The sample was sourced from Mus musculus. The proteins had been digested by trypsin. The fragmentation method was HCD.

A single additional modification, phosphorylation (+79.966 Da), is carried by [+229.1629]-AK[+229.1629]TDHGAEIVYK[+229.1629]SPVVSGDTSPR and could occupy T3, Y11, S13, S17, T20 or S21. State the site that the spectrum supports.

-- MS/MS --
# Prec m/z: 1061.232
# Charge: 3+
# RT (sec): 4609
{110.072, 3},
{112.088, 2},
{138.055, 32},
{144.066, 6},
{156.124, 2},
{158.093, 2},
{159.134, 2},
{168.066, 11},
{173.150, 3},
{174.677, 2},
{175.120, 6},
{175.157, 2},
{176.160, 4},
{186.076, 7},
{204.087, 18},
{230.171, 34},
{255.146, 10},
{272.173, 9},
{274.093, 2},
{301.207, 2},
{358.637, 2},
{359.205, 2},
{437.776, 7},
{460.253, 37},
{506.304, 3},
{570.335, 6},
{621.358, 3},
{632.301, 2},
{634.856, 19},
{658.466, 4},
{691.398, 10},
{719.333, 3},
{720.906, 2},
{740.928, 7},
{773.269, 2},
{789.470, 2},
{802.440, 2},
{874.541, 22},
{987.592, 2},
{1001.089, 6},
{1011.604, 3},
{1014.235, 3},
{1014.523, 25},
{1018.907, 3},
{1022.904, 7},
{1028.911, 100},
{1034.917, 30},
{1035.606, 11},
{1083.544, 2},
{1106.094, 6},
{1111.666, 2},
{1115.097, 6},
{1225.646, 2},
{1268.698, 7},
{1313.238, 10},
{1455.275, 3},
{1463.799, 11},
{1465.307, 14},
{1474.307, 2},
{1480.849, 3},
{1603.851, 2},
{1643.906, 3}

S13 is the modified position, so the peptide reads [+229.1629]-AK[+229.1629]TDHGAEIVYK[+229.1629]S[+79.9663]PVVSGDTSPR. The site that agrees with b12++ at 1001.089 and b11 at 1643.906 is S13 and not Y11. For y7 at 719.333 and y10 at 1014.523, S13 gives a match and placement on S17 gives none. For y4 at 460.253, y7 at 719.333 and y10 at 1014.523, S13 gives a match and placement on T20 gives none.

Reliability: 99%
Peaks accounted for: 110.072 (imm. H); 112.088 (imm. R-NH3); 158.093 (y1-NH3); 175.120 (y1); 230.171 (tag ion); 255.146 (y2-NH3); 272.173 (y2); 301.207 (b1); 359.205 (y3); 437.776 (b4++); 460.253 (y4); 506.304 (b5++); 570.335 (b7++); 632.301 (y6); 634.856 (b8++); 658.466 (b2); 691.398 (b9++); 719.333 (y7); 720.906 (y12-H3PO4++); 740.928 (b10++); 802.440 (y13-H3PO4++); 874.541 (b4); 1001.089 (b12++); 1011.604 (b5); 1014.523 (y10); 1035.606 (b13-H3PO4++); 1083.544 (y11-H3PO4); 1268.698 (b8); 1480.849 (b10); 1603.851 (y13-H3PO4); 1643.906 (b11)